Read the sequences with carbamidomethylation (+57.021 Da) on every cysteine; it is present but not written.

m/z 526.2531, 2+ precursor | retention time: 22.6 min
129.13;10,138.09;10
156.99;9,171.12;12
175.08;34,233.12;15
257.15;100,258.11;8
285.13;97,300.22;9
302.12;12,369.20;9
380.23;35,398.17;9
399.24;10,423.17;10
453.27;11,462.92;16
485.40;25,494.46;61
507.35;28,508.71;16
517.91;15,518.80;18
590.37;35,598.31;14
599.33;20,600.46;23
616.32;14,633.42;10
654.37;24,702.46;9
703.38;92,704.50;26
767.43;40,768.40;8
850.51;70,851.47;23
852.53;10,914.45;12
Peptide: HFLM[+15.9949]STSGR (99%)
Elemental formula: C44H70N14O14S; Mass error: -0.0 ppm; Share of listed intensity explained: 39%; Bonds covered: 5 of 8; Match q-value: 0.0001; Source protein: Aminotransferase class-III (MSMEG_5211, A0R2R8); Species: Mycolicibacterium smegmatis; Measured neutral mass: 1050.492 Da; Stretches of unproven order: S5-G8
Ions assigned: 175.08 y1 | 507.35 y5 | 654.37 y6 | 767.43 y7 | 914.45 y8 | 285.13 b2 | 398.17 b3 | 302.12 y3-NH3 | 380.23 b3-H2O | 257.15 a2 | 768.40 y7 iso1

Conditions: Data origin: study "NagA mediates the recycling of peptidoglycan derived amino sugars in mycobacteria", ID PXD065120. Sampled organism(s): Mycolicibacterium smegmatis. Recorded for this sample: material: whole cells; medium: Middlebrook 7H9; time: mid-exponential phase (OD600 0.8); genotype: wild type. Proteolytic enzyme: trypsin. The data come from Orbitrap Fusion. MS2 resolution: low (0.5 m/z tolerance).